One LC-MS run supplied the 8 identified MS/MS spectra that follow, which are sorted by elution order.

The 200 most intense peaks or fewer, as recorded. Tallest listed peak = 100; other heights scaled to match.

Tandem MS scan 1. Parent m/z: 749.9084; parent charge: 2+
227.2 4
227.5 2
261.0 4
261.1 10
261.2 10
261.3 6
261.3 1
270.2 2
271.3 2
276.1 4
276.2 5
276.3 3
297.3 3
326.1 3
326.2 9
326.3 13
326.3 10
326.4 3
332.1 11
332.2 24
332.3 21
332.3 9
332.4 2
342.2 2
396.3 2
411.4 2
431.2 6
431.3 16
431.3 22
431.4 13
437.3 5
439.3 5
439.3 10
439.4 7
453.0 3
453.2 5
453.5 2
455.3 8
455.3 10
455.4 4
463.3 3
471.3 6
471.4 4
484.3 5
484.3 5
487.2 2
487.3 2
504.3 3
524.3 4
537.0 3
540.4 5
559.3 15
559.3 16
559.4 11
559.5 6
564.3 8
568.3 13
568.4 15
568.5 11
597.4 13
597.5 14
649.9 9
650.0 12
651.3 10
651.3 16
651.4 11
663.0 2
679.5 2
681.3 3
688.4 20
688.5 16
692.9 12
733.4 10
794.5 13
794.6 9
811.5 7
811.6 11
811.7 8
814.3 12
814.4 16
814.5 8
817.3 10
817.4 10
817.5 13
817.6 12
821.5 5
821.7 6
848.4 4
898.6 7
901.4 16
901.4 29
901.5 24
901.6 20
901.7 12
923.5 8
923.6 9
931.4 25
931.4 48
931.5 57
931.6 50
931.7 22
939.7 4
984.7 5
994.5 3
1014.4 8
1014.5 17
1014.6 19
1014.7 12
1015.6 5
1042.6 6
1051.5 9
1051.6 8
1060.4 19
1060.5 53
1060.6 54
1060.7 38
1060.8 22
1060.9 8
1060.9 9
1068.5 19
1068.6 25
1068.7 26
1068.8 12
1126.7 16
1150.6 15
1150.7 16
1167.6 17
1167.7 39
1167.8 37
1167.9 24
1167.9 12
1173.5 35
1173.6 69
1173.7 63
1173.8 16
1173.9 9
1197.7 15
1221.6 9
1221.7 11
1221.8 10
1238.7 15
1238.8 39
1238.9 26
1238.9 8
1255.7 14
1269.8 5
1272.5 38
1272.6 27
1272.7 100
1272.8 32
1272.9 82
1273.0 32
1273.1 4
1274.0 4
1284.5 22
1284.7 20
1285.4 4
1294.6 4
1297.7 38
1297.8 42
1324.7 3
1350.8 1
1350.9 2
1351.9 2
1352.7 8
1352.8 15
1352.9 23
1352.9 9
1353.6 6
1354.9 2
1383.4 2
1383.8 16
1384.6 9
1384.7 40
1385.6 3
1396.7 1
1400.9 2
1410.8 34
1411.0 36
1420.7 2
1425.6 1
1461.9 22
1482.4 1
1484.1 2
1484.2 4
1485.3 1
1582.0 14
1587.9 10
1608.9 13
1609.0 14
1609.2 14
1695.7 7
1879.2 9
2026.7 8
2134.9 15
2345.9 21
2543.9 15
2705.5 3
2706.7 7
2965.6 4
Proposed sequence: LIVLENEEQVANK
Assignment confidence: 90%
Modified residues: none; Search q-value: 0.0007; Order not shown by the fragments: none
Peak assignments: 261.2 [y2]; 332.2 [y3]; 431.3 [y4]; 559.3 [y5]; 688.4 [y6]; 817.5 [y7]; 931.5 [y8]; 1060.6 [y9]; 1173.6 [y10]; 1272.7 [y11]; 227.2 [b2]; 326.3 [b3]; 439.3 [b4]; 568.4 [b5]; 811.6 [b7]; 1068.7 [b9]; 1167.7 [b10]; 1238.8 [b11]; 1352.9 [b12]; 1042.6 [y9-18]; 1255.7 [y11-17]; 794.5 [b7-17]; 923.6 [b8-17]; 1051.5 [b9-17]; 1150.7 [b10-17]; 1221.7 [b11-17]; 411.4 [a4]; 540.4 [a5]

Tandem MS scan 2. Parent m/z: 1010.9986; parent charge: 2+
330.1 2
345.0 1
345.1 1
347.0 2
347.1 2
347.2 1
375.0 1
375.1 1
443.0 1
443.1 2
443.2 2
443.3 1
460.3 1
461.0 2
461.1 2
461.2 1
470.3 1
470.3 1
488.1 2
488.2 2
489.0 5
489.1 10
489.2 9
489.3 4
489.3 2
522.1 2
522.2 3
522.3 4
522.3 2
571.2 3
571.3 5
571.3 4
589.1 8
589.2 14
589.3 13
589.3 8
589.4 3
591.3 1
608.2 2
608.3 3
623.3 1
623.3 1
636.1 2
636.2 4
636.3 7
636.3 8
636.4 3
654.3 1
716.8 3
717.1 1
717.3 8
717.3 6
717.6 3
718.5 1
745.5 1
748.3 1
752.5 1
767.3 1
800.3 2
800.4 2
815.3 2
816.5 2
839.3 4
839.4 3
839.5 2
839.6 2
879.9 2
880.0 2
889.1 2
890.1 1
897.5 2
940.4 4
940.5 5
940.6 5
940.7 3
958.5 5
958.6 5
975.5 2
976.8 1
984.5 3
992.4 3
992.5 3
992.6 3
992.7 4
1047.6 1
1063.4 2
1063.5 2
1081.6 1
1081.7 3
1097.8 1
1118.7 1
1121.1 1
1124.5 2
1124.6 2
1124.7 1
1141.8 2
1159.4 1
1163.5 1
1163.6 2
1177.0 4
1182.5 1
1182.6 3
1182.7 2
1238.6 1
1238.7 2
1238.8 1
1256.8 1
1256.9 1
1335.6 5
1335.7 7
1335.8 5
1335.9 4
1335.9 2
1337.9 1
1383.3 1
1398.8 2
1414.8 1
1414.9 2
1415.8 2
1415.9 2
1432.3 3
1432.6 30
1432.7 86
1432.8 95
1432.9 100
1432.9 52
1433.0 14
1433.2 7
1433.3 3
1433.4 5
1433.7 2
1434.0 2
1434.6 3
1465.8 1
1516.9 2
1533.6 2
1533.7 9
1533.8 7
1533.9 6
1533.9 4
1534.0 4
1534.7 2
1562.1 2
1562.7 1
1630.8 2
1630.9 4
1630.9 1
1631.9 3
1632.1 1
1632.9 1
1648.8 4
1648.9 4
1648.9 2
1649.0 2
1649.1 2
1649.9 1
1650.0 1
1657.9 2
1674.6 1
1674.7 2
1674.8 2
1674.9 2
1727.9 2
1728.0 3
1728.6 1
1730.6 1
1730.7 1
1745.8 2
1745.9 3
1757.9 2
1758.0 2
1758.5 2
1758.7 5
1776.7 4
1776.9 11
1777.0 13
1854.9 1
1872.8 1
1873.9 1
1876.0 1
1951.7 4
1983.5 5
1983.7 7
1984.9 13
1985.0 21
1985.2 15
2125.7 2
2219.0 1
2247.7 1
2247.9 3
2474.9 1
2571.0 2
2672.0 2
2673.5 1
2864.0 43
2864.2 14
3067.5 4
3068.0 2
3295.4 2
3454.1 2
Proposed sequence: MLQDTPPNIATSEYLAEK
Assignment confidence: 98%
Modified residues: none; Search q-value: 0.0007; Order not shown by the fragments: M1-L2, P7-N8, I9-A10, S12-L15, E17-K18
Peak assignments: 839.3 [y7]; 940.5 [y8]; 1124.5 [y10]; 1335.7 [y12]; 1432.9 [y13]; 1533.7 [y14]; 1648.9 [y15]; 1777.0 [y16]; 889.1 [y16^2]; 488.2 [b4]; 589.2 [b5]; 897.5 [b8]; 1081.7 [b10]; 1182.6 [b11]; 1674.9 [b15]; 1745.9 [b16]; 1630.9 [y15-18]; 571.3 [b5-18]; 992.4 [b9-18]; 1728.0 [b16-18]

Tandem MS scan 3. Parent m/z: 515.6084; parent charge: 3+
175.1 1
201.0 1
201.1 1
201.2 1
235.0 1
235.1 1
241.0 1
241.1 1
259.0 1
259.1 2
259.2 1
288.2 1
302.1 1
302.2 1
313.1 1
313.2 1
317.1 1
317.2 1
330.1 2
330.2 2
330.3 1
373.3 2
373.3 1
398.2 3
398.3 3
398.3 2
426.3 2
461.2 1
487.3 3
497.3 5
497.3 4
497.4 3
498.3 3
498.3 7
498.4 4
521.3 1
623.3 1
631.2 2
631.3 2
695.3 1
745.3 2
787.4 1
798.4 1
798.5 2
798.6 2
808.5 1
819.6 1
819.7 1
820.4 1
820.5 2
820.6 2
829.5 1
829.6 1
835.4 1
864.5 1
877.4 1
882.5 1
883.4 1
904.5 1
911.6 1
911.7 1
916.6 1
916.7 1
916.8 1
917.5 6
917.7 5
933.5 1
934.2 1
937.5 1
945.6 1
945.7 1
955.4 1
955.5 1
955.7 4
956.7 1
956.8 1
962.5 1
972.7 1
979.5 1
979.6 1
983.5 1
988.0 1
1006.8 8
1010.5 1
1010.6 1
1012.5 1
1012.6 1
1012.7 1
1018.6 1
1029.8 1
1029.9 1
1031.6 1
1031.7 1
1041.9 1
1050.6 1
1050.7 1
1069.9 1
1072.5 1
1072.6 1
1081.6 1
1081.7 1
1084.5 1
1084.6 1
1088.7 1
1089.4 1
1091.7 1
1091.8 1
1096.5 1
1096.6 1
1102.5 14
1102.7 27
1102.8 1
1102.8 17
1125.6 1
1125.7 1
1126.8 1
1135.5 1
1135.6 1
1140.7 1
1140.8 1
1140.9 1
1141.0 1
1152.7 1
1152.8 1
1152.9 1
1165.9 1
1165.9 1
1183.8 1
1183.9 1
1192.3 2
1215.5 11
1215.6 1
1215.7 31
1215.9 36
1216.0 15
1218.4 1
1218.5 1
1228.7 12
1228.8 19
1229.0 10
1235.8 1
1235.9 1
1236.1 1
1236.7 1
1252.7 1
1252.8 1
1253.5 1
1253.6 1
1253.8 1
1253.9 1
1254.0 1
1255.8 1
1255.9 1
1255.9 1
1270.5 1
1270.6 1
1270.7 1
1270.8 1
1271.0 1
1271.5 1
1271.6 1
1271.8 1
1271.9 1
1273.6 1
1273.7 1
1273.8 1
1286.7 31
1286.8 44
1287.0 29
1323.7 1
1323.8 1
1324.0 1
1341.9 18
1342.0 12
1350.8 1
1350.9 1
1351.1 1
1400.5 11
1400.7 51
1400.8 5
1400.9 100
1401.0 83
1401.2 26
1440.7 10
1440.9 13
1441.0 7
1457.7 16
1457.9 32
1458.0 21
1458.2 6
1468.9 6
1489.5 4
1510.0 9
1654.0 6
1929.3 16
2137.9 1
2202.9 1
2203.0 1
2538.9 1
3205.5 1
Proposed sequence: SGNALFFIEQYKK
Assignment confidence: 90%
Modified residues: none; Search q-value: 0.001; Order not shown by the fragments: F7-K13
Peak assignments: 955.7 [y7]; 1102.7 [y8]; 1215.9 [y9]; 1286.8 [y10]; 1400.9 [y11]; 1457.9 [y12]; 330.2 [b4]; 1440.9 [y12-17]; 956.7 [y7 isotope]

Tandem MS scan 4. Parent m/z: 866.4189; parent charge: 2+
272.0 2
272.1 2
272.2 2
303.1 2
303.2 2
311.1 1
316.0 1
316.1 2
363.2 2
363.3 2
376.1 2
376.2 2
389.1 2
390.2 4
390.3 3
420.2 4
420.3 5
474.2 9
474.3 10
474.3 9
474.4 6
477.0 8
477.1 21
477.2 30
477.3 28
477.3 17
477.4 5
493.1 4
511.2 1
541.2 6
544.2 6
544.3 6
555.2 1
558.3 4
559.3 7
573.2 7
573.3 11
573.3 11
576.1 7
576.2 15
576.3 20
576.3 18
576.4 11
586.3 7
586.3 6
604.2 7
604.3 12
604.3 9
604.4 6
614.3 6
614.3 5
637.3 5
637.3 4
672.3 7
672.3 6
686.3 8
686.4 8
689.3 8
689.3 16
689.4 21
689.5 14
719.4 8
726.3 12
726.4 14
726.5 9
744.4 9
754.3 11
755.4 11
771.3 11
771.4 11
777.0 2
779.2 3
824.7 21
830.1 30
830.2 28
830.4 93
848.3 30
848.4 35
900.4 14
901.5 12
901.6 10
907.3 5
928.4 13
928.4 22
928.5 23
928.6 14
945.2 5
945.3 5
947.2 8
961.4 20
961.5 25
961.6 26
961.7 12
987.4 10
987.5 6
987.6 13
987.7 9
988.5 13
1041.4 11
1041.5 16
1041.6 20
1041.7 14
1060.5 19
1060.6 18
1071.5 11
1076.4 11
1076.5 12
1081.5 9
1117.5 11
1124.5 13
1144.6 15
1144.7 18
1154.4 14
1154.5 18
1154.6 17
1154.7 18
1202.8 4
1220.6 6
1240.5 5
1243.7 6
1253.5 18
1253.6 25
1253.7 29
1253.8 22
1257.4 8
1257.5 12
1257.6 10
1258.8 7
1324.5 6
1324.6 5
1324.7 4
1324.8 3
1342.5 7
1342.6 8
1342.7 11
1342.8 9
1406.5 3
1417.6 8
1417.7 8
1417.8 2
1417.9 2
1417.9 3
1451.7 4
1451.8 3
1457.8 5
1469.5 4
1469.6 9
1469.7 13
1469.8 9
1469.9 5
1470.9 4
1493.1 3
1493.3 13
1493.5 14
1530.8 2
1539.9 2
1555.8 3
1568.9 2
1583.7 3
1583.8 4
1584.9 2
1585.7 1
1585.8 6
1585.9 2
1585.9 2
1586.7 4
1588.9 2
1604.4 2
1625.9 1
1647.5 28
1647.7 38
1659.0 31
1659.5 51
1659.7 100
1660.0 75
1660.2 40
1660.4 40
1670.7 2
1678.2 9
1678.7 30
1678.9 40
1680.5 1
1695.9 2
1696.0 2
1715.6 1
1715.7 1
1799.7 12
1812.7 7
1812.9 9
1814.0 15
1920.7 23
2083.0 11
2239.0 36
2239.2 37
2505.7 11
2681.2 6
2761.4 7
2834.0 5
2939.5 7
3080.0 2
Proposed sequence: SQVEDLVEDLDVDQK
Assignment confidence: 90%
Modified residues: none; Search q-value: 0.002; Order not shown by the fragments: S1-V3, E4-D5, D9-L10
Peak assignments: 390.2 [y3]; 604.3 [y5]; 961.6 [y8]; 1060.5 [y9]; 1417.7 [y12]; 559.3 [b5]; 672.3 [b6]; 771.4 [b7]; 900.4 [b8]; 1243.7 [b11]; 1342.7 [b12]; 1457.8 [b13]; 1585.8 [b14]; 586.3 [y5-18]; 541.2 [b5-18]; 754.3 [b7-17]; 1324.5 [b12-18]; 1568.9 [b14-17]; 987.4 [a9]

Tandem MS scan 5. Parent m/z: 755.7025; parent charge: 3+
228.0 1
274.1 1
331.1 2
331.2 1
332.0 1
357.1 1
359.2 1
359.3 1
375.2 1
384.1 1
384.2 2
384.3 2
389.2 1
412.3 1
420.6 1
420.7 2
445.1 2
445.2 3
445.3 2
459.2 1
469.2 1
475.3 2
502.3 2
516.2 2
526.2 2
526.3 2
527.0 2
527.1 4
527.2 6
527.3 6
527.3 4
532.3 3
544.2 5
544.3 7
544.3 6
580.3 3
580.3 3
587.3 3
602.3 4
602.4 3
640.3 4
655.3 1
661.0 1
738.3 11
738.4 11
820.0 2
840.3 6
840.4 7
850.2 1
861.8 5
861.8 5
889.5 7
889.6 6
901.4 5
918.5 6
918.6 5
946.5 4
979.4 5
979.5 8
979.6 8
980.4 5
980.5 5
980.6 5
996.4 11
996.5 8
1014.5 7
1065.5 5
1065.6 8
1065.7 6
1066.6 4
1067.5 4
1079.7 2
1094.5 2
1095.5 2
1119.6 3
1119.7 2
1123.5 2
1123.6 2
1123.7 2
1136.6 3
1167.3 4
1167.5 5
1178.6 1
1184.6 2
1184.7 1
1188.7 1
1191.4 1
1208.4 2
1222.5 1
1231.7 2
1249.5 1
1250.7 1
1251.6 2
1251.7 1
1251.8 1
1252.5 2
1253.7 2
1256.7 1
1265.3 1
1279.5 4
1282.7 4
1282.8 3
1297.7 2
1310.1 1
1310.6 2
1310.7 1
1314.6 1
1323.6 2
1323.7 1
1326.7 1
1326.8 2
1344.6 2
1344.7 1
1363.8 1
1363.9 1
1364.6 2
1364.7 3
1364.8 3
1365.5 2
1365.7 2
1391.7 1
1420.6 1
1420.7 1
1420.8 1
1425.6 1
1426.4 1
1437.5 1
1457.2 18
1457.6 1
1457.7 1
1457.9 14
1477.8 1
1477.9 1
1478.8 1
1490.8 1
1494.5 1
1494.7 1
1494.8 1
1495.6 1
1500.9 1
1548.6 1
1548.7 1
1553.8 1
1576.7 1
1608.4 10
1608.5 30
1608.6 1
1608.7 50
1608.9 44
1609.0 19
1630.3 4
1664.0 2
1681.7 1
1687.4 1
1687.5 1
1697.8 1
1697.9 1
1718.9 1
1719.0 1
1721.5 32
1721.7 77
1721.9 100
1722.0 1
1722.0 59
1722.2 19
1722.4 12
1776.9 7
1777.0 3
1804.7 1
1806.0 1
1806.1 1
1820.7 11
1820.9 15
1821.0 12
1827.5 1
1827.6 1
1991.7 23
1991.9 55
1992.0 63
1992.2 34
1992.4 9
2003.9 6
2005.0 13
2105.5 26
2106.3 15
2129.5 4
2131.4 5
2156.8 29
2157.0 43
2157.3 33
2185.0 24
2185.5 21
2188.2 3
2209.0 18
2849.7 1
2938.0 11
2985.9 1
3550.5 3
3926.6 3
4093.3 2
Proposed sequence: SWGNVINPDDVIDTHGADALR
Assignment confidence: 90%
Modified residues: none; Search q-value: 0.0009; Order not shown by the fragments: S1-W2, G3-N4, N7-D9, V11-I12, T14-H15, G16-R21
Peak assignments: 602.3 [y6]; 840.4 [y8]; 1167.5 [y11]; 1282.7 [y12]; 1608.7 [y15]; 1721.9 [y16]; 861.8 [y16^2]; 1820.9 [y17]; 1992.0 [y19]; 996.4 [y19^2]; 445.2 [b4]; 544.3 [b5]; 1310.6 [b12]; 640.3 [b6-17]

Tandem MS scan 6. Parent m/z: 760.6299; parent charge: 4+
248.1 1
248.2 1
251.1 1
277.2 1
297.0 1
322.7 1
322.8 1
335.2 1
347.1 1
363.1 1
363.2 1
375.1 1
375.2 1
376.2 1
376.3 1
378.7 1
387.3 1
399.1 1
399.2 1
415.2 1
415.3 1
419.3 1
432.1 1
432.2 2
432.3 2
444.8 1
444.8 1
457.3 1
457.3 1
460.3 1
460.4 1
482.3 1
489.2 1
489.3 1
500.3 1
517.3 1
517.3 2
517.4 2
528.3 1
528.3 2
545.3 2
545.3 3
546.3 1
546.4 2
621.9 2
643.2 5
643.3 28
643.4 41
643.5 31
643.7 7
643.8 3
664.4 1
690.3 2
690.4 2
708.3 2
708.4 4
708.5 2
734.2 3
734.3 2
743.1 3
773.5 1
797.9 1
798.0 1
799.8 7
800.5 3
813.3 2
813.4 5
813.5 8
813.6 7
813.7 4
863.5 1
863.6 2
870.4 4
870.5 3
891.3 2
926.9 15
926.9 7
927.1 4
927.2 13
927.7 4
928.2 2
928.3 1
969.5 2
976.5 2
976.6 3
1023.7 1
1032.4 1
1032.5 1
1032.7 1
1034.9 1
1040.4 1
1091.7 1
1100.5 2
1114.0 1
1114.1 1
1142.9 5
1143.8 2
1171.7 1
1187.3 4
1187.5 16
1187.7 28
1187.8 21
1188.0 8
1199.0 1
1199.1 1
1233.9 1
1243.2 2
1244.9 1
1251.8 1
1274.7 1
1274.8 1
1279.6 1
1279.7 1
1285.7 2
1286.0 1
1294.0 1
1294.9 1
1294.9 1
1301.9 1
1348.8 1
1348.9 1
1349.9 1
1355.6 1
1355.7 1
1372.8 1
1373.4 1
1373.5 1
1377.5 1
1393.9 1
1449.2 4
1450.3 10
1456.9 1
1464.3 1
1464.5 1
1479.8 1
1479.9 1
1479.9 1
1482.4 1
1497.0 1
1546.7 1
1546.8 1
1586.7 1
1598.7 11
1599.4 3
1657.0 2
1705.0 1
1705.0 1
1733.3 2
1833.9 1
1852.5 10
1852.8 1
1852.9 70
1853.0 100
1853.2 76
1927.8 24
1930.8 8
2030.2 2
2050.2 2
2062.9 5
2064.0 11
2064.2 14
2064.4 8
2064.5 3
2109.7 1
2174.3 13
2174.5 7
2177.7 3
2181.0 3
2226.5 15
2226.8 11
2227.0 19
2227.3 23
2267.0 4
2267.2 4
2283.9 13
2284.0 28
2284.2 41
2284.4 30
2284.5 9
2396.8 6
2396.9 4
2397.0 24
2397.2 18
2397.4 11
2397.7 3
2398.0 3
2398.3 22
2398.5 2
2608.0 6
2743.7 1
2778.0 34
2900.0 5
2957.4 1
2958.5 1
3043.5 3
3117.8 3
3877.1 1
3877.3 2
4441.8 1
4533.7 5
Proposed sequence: DYTGHGIGLALHEDPYIPNYGIPNTGVR
Assignment confidence: 90%
Modified residues: none; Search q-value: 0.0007; Order not shown by the fragments: D1-Y16, P18-N19, P23-N24, T25-R28
Peak assignments: 432.2 [y4]; 643.4 [y6]; 813.5 [y8]; 976.6 [y9]; 1187.7 [y11]; 870.5 [b16^2]; 1853.0 [b17]; 926.9 [b17^2]; 2064.2 [b19]; 2227.3 [b20]; 743.1 [b20^3]; 2284.2 [b21]; 1142.9 [b21^2]; 2397.0 [b22]; 2267.2 [b21-17]

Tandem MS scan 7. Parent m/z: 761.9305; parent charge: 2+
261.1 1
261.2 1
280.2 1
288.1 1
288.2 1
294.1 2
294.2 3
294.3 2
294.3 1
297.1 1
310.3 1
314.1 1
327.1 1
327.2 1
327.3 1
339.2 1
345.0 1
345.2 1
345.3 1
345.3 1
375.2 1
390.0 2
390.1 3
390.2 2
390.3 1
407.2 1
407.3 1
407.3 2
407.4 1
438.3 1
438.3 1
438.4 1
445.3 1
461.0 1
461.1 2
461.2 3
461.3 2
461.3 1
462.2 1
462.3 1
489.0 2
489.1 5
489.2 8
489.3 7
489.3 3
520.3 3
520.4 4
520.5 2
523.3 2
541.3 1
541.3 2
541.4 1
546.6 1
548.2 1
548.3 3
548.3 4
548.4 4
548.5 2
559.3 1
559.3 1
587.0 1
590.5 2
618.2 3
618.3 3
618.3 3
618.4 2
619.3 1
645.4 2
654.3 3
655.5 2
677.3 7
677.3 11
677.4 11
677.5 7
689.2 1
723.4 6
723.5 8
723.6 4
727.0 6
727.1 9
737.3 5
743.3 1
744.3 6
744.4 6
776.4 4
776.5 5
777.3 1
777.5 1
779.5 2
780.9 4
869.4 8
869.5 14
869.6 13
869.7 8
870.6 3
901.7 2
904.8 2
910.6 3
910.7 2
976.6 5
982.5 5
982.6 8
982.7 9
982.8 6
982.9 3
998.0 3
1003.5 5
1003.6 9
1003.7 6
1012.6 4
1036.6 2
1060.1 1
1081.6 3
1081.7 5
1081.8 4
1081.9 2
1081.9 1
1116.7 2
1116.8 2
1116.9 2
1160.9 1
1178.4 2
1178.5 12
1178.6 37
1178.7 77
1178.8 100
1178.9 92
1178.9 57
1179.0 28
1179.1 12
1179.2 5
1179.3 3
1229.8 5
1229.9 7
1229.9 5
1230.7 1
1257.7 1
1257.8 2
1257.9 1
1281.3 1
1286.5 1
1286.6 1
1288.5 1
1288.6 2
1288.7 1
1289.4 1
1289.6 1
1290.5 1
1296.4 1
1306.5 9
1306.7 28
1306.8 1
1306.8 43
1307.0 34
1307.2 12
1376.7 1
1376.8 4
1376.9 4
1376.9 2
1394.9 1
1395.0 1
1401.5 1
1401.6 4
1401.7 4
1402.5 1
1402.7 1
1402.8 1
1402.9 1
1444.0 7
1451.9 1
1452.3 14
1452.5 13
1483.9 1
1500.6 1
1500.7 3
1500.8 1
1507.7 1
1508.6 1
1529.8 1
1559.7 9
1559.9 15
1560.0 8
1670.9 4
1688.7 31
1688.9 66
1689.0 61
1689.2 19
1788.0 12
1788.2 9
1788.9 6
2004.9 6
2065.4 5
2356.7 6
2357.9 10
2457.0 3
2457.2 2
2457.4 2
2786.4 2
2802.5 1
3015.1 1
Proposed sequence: SEKPVIFSDLIFK
Assignment confidence: 90%
Modified residues: none; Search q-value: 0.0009; Order not shown by the fragments: S1-E2, F7-D9
Peak assignments: 294.2 [y2]; 520.4 [y4]; 869.5 [y7]; 982.7 [y8]; 1081.7 [y9]; 1178.8 [y10]; 1306.8 [y11]; 541.3 [b5]; 1003.6 [b9]; 1116.8 [b10]; 1229.9 [b11]; 1376.9 [b12]; 618.3 [y5-17]

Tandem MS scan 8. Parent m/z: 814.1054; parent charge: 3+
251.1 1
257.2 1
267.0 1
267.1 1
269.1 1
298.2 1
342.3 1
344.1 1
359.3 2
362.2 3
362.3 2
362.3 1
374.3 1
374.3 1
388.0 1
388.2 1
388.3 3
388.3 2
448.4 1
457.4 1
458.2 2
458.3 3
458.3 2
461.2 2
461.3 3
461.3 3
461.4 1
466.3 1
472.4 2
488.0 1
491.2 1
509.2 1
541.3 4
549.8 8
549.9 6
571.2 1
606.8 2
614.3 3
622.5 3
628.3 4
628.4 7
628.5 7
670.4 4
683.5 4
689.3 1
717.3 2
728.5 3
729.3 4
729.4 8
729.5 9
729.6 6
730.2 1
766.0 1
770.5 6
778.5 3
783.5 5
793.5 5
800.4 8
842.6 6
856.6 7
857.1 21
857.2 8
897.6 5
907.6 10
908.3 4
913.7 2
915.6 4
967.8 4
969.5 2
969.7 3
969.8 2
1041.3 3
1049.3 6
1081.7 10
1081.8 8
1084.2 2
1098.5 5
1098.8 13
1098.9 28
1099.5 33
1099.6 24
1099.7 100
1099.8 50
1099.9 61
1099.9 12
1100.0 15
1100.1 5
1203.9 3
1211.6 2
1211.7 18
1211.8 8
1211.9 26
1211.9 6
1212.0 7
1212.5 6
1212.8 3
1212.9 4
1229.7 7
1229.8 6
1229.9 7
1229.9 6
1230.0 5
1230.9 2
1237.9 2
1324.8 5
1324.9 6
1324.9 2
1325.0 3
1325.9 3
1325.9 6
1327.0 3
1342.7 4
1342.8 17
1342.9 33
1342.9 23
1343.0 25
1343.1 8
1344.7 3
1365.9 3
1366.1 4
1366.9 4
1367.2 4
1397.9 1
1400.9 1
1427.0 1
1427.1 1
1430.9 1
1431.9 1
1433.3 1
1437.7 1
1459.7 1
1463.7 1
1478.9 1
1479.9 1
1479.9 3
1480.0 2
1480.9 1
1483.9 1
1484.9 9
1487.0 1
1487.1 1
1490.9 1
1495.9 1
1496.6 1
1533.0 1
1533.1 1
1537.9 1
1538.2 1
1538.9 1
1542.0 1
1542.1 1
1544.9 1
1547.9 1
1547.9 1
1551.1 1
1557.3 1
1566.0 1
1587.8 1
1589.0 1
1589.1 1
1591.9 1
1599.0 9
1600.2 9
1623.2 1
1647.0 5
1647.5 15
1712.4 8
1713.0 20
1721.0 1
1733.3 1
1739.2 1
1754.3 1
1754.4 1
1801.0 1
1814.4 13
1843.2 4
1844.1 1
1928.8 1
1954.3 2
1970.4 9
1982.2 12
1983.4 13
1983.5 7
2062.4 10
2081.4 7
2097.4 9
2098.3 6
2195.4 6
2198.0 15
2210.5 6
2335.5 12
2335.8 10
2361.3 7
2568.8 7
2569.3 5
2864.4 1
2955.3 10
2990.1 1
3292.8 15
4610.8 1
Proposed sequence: VVC[+57.0215]VVATLNSWLPNGQQIVQSK
Assignment confidence: 90%
Modified residues: carbamidomethylation on C3; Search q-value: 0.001; Order not shown by the fragments: V1-V4, V5-A6, S10-W11, P13-I18, Q20-K22
Peak assignments: 362.2 [y3]; 461.3 [y4]; 1098.9 [y10]; 549.9 [y10^2]; 1211.9 [y11]; 1484.9 [y13]; 1599.0 [y14]; 1712.4 [y15]; 856.6 [y15^2]; 458.3 [b4]; 628.5 [b6]; 729.5 [b7]; 842.6 [b8]; 1229.9 [b11]; 1342.9 [b12]; 1081.7 [y10-17]; 1324.9 [b12-18]; 2062.4 [b19-17]; 1600.2 [y14 isotope]

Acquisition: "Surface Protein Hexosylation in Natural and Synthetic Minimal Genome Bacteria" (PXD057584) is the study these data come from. Species in the dataset: Mycoplasmoides genitalium G37 and Mycoplasma mycoides subsp. capri str. GM12. The study tests whether the surface protein hexosylation system, which uses hexoses cleaved from exogenous oligosaccharides, is conserved in minimal-genome mycoplasmas, including the synthetic minimal bacterium JCVI-Syn3A. Membrane-enriched proteins were digested and analysed by LC-MS/MS to find hexosylated peptides and sites. Sample details: strain: JCVI-Syn3A; material: membrane-enriched cell fraction; genotype: synthetic minimal genome; medium: SP4 medium with 3 mg/mL maltose; time: stationary phase; extract: trypsin/Lys-C digest, C18 cleanup. Digestion protease: trypsin. Acquired on LTQ Orbitrap Velos Pro. Expect fragment mass errors of up to 0.5 m/z.